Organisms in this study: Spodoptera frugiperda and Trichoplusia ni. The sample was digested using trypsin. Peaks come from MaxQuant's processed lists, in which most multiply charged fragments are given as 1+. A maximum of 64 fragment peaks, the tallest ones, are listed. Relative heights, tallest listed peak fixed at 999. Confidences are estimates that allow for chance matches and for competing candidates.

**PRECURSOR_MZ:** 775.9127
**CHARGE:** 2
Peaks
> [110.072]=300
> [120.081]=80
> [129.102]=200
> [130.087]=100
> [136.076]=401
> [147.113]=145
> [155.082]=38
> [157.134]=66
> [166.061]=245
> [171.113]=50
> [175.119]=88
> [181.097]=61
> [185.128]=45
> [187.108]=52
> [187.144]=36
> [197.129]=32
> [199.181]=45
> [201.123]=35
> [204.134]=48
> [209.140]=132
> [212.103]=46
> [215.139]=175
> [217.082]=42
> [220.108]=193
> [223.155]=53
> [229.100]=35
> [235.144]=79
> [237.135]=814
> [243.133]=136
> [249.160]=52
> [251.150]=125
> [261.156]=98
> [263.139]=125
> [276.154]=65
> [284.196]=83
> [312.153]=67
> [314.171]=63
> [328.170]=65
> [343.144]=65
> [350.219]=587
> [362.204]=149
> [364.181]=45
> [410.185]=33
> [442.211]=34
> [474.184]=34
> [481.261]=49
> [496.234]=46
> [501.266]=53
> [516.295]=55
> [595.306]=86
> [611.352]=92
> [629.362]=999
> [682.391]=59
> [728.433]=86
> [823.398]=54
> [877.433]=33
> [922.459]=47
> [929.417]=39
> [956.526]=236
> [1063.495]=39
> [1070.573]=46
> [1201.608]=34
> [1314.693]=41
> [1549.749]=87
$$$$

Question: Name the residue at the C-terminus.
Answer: Lysine, K.

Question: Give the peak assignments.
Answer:
y1	147.113
y2	204.134
y3	261.156
y4	362.204
y7	629.362
y8	728.433
y10	956.526
y11	1070.573
y12	1201.608
y13	1314.693
b2	237.135
b3	350.219
b4	481.261
b5	595.306
b7	823.398
b8	922.459
y1-H2O	129.102
y1-NH3	130.087
y2-NH3	187.108
y7-H2O	611.352
a2	209.140
PG internal	155.082
GL internal	171.113
LT-CO internal	187.144
VP internal	197.129
NP internal	212.103
LT internal	215.139
HL-CO internal	223.155
PM internal	229.100
HL internal	251.150
PMV internal	328.170
MNP internal	343.144
NPMV internal	442.211
MNPM internal	474.184
HLMN internal	496.234
imm(H)	110.072

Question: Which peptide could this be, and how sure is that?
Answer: VHLMNPMVPGLTGGK
Conf.: 99%

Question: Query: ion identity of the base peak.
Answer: m/z 629.362 represents y7, namely the last 7 residues (PGLTGGK), charge 1+.

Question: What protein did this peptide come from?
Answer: Tyrosine--tRNA ligase (LOC126913064, A0A2H1V1Y3, Spodoptera frugiperda), residues 205 to 219 (other genes whose proteins hold it: 1).